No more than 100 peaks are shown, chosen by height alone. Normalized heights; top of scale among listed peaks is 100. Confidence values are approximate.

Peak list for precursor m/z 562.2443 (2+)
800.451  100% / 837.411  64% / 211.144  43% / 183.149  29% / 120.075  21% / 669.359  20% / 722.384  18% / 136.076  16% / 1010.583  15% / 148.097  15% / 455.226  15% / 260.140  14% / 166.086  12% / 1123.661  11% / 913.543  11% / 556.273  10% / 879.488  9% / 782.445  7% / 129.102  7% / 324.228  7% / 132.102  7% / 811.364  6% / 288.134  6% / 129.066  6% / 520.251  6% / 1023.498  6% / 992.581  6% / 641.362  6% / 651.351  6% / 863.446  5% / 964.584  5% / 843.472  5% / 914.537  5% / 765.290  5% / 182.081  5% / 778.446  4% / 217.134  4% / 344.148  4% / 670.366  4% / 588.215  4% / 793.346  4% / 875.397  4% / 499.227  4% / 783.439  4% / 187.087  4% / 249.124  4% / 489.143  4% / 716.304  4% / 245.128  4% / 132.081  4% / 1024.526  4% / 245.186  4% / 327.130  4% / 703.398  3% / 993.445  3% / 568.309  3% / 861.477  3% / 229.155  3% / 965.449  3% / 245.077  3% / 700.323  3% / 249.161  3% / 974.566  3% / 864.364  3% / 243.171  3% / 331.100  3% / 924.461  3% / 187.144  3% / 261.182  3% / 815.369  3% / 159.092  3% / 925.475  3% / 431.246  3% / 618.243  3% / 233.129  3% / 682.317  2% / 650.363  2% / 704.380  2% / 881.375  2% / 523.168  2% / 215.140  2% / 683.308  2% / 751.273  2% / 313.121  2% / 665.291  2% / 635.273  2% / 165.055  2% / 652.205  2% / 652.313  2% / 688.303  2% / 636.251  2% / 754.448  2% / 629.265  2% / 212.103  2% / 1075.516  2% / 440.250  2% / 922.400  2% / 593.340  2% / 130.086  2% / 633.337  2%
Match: FPYTSSQM(ox)F, high
Mods: oxidation on M8 | Error: +4.3 ppm | Share of listed intensity explained: 9% | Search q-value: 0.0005 | Species: Homo sapiens | Observed mass: 1122.474 Da | Order not shown by the fragments: F1-P2, T4-S6
Identified fragments:
imm. Y	136.08
y1	166.09
a2	217.13
b2	245.13
y2-CH4SO	249.12
y2	313.12
b6-H2O	665.29
b6	683.31
y6	716.30
b7-H2O	793.35
b7	811.36
Probable second peptide in the scan: LPLPNDKTLL, charge 2, m/z 562.34; its peaks: y1 132.10, b2 211.14, y2 245.19, b3 324.23, y6 703.40, b7 778.45, y7 800.45, b9 992.58, y9 1010.58

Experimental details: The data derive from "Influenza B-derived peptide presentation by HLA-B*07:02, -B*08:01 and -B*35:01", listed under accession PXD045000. The sample was sourced from Homo sapiens. The analysis was done without digesting the sample with a protease. The experiment used Q Exactive as its mass spectrometer.